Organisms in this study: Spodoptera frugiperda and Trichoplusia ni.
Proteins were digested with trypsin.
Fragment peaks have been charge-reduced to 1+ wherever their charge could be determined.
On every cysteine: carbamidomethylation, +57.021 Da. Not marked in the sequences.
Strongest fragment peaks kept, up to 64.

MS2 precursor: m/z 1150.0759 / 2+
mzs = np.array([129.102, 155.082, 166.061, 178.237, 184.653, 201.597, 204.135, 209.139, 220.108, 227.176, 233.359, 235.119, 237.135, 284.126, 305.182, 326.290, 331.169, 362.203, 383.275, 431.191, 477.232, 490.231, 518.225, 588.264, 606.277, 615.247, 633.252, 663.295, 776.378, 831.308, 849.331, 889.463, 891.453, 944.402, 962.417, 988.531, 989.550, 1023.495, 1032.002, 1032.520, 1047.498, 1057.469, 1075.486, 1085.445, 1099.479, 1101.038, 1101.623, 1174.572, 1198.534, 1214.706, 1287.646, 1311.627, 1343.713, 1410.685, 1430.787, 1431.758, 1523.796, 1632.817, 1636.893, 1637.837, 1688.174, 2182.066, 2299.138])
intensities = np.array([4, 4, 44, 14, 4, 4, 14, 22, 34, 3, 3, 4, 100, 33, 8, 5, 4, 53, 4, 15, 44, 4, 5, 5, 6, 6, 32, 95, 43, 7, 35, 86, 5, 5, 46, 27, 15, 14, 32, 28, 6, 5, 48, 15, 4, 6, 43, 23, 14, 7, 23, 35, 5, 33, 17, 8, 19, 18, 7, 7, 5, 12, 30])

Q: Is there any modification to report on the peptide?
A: Yes, it bears deamidation on N18.

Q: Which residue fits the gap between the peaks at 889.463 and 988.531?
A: Observed difference: 99.068. Matching residue: valine (V). Residue mass: 99.068.

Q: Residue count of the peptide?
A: The peptide is 22 residues long.

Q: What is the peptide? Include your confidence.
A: VHPGEFSDSEILVLLGEN[Deamidated]GTGK 0.99

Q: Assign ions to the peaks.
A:
| m/z | ion |
|---|---|
| 129.102 | y1-H2O |
| 155.082 | int PG |
| 204.135 | y2 |
| 209.139 | a2 |
| 227.176 | int IL |
| 235.119 | int HP |
| 237.135 | b2 |
| 284.126 | int PGE |
| 305.182 | y3 |
| 362.203 | y4 |
| 431.191 | int PGEF |
| 477.232 | y5 |
| 518.225 | int PGEFS |
| 588.264 | y6-H2O |
| 606.277 | y6 |
| 633.252 | int PGEFSD |
| 663.295 | y7 |
| 776.378 | y8 |
| 889.463 | y9 |
| 988.531 | y10 |
| 1023.495 | y20-NH3^2 |
| 1032.002 | y20^2 |
| 1085.445 | b10 |
| 1101.623 | y11 |
| 1198.534 | b11 |
| 1214.706 | y12 |
| 1311.627 | b12 |
| 1410.685 | b13 |
| 1430.787 | y14 |
| 1523.796 | b14 |
| 1632.817 | y16 |
| 2182.066 | y21-H2O |
| 2299.138 | parent |

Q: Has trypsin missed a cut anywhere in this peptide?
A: Zero missed sites.

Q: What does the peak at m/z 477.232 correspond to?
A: m/z 477.232 corresponds to y5, i.e. the last 5 residues (NGTGK), charge 1+.

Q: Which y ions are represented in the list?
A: y2, y3, y4, y5, y6, y7, y8, y9, y10, y11, y12, y14, y16 and y20.